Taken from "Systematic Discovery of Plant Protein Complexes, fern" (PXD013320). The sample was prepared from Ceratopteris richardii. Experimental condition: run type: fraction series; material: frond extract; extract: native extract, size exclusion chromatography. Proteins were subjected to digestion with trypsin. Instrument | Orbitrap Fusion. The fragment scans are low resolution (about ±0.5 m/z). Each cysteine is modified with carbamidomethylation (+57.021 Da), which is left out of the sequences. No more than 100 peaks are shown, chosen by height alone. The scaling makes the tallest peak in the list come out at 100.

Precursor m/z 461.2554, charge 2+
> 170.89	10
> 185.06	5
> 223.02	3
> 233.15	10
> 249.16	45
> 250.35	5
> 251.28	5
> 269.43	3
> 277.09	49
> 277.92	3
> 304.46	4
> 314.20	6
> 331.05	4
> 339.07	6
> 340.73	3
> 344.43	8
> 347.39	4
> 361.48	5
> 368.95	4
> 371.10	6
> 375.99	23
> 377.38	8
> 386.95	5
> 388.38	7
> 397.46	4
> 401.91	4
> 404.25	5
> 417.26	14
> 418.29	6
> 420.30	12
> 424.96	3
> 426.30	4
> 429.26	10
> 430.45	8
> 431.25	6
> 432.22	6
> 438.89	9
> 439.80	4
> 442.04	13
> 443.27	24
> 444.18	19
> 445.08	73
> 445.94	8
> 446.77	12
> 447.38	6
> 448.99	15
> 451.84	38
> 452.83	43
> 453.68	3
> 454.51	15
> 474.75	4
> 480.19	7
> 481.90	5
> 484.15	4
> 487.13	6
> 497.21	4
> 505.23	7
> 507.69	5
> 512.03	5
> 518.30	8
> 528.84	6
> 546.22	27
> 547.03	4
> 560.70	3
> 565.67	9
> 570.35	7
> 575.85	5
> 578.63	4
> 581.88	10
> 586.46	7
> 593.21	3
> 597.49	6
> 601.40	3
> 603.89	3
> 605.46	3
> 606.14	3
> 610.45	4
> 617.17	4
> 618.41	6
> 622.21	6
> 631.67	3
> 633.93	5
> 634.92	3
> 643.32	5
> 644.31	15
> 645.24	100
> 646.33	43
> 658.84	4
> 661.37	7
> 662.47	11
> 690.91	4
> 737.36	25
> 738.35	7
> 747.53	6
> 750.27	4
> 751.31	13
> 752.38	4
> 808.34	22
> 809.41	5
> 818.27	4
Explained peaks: y(3) +LER 417.26, y(4) +E 546.22, y(5) +V 645.24, y(6) +Y 808.34, b(2) +IY 277.09, b(4) +VE 505.23, a(2) 249.16, precursor-H2O++ 451.84, y(4) isotope 547.03, y(5) isotope 646.33, y(6) isotope 809.41
Shortlist:
1) IYVELER (0.99)
Elemental formula: C42H68N10O13 | Cleavages seen: 4 of 6 | Protein: PCI domain-containing protein (KP509_10G039600, A0A8T2TY57) | Protein positions: 138-144 | Organism: Ceratopteris richardii | Precursor neutral mass: 920.496 Da